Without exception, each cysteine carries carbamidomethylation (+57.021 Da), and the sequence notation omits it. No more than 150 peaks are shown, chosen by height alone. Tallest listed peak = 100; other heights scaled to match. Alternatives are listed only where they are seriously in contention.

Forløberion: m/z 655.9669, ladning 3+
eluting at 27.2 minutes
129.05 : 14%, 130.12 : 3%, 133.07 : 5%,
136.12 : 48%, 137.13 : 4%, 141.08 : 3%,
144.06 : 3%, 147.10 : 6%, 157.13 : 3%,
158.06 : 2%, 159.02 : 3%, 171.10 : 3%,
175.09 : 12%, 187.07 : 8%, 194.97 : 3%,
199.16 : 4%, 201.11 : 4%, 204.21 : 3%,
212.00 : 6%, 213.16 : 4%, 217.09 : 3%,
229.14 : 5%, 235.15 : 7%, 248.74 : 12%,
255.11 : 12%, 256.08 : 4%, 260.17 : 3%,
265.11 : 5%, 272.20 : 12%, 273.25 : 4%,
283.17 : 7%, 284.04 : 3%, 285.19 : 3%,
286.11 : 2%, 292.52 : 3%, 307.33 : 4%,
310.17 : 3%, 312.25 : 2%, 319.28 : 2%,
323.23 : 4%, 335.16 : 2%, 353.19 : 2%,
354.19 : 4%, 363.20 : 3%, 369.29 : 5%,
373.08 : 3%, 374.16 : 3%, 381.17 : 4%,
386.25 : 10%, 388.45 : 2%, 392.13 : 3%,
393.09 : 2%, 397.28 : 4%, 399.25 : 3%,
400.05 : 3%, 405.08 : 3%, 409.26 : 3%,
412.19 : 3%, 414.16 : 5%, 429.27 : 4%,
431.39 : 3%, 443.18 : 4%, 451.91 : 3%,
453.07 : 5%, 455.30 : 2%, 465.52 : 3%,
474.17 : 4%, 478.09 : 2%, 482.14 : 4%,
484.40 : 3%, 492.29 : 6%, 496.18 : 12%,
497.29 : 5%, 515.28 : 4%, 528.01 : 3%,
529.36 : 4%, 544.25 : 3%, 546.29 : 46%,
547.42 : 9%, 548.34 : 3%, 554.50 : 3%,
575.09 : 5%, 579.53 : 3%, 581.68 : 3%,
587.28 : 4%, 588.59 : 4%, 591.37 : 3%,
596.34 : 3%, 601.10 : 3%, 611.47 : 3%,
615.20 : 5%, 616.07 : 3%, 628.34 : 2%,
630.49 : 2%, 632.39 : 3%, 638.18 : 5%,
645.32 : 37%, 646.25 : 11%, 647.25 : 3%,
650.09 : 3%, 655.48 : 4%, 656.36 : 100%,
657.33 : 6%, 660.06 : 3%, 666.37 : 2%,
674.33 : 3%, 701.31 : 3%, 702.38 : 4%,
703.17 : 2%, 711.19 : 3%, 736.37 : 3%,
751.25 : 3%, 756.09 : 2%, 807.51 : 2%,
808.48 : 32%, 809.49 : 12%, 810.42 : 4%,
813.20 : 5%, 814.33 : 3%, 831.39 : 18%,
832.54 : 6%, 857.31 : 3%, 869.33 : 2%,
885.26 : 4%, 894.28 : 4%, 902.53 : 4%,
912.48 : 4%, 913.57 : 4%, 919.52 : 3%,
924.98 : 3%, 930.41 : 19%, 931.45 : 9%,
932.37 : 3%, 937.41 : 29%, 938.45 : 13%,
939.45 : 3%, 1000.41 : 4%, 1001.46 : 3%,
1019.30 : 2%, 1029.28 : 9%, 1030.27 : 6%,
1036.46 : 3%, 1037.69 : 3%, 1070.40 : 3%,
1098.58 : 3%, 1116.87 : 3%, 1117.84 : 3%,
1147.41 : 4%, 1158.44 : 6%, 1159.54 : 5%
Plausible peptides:
1. GEYQHSEVVEYVCNPR: 0.99
Modifications: only the fixed ones; Chemical formula: C84H124N24O29S; Precursor error: +5.2 ppm; Intensity explained: 39%; Backbone bonds with an ion: 11 of 15; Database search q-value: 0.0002; Observed mass: 1964.879 Da; Order not shown by the fragments: G1-E2, Y3-H5, S6-E7
Annotated peaks: Y immonium at 136.12; y(1)-H2O at 157.13; y(1) at 175.09; b(2) at 187.07; y(2) at 272.20; y(5)^2 at 323.23; y(3) at 386.25; b(9)^2 at 515.28; y(4) at 546.29; y(4) M+1 at 547.42; b(5) at 615.20; y(5)-NH3 at 628.34; y(5) at 645.32; y(5) M+1 at 646.25; y(6) at 808.48; y(6) M+1 at 809.49; b(7) at 831.39; b(7) M+1 at 832.54; b(8) at 930.41; b(8) M+1 at 931.45; y(7) at 937.41; y(7) M+1 at 938.45; y(8) at 1036.46; b(10) at 1158.44; b(10) M+1 at 1159.54

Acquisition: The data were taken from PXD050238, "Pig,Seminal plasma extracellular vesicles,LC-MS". Material from Sus scrofa domesticus was analysed. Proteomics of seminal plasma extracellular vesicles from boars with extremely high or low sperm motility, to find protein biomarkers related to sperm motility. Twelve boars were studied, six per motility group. Sample details: strain: Yorkshire; material: seminal plasma extracellular vesicles; extract: ultracentrifugation-isolated vesicles, urea lysis, FASP trypsin digest. Enzyme used for proteolysis: trypsin. The mass spectrometer used was Orbitrap Fusion, with HCD as the fragmentation method. The fragment scans are low resolution (about ±0.5 m/z).